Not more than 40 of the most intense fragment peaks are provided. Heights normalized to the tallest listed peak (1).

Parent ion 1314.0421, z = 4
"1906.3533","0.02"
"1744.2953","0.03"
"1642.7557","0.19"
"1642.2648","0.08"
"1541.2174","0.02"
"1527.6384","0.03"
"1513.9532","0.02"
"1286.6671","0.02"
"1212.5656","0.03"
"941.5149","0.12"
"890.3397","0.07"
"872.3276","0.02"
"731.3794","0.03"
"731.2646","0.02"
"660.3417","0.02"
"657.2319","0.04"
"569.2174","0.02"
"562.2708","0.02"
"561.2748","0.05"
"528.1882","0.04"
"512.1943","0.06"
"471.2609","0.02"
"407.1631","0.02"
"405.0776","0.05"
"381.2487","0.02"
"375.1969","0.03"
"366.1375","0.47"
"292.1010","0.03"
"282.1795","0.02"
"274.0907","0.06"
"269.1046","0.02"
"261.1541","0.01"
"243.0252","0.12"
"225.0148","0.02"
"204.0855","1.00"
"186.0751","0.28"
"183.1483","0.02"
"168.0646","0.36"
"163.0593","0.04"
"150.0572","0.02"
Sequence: unidentified

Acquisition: Digestion: trypsin. Peptides were fragmented with HCD.